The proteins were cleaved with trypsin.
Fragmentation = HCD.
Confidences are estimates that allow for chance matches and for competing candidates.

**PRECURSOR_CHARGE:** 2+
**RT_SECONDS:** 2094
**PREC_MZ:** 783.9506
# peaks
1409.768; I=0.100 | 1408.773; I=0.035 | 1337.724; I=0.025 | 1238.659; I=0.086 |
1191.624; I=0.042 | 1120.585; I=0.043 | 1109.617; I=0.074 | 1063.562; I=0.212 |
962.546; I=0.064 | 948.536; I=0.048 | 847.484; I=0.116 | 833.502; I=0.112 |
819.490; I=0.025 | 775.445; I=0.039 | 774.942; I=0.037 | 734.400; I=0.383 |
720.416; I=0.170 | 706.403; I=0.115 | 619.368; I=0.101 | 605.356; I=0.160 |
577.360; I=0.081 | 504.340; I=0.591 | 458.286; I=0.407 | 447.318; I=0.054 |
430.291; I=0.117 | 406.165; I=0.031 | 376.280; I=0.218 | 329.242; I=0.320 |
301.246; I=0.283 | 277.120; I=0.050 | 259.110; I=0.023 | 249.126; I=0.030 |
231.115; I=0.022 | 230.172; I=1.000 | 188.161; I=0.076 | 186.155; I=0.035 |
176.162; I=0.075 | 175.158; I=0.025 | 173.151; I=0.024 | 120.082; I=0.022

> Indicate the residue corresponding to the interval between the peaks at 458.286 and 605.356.
Gap 147.070: phenylalanine (F), residue mass 147.068.

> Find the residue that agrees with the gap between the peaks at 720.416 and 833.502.
Delta = 113.086; match: leucine or isoleucine (L/I) (residue mass 113.084).

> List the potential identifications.
#1 (tmt)-VEFEITDGAK(tmt) - firm

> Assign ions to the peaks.
immonium F 120.082; tag ion 230.172; int EF-CO 249.126; int EF-H2O 259.110; int EF 277.120; a1 301.246; b1 329.242; y1 376.280; int EFE 406.165; a2 430.291; y2 447.318; b2 458.286; y3 504.340; a3 577.360; b3 605.356; y4 619.368; a4 706.403; y5 720.416; b4 734.400; p-H2O^2 774.942; p-NH3^2 775.445; a5 819.490; y6 833.502; b5 847.484; b6 948.536; y7 962.546; b7 1063.562; y8 1109.617; b8 1120.585; b9 1191.624; y9 1238.659